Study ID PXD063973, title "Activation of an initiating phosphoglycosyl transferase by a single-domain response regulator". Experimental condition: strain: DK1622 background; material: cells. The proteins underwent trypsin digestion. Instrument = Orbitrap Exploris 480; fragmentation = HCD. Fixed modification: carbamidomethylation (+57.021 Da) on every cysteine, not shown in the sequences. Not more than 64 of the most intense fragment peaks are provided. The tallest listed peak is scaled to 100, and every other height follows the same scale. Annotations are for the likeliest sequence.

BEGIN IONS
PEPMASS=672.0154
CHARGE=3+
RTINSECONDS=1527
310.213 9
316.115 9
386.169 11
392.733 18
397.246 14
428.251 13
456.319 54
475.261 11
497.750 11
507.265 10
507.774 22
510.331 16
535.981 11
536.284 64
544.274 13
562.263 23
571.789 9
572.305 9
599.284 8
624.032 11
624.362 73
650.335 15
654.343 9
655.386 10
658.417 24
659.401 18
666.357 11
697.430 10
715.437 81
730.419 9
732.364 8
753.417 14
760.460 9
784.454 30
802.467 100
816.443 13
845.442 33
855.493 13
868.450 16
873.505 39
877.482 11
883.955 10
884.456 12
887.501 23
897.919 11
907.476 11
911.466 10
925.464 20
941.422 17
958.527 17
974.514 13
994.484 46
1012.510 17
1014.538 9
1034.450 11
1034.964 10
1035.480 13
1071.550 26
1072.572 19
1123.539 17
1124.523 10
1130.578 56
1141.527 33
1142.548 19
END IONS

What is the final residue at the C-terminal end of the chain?
Lysine (K)

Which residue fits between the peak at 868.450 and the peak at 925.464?
Taking the difference yields 57.014, in agreement with glycine (G), residue mass 57.021.

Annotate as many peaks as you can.
* 310.213 = int PIV
* 392.733 = y8-H2O²⁺
* 397.246 = b4
* 428.251 = y9-H2O²⁺
* 456.319 = y4
* 510.331 = b5
* 536.284 = y11-H2O²⁺
* 658.417 = y6
* 697.430 = y7-H2O
* 715.437 = y7
* 753.417 = b7
* 784.454 = y8-H2O
* 802.467 = y8
* 855.493 = y9-H2O
* 868.450 = b8
* 873.505 = y9
* 925.464 = b9
* 994.484 = b10-H2O
* 1012.510 = b10
* 1123.539 = b11-H2O
* 1124.523 = b11-NH3
* 1141.527 = b11

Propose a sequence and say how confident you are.
1) LPSVLNEDGSEASGTTPIVK (confidence 99%)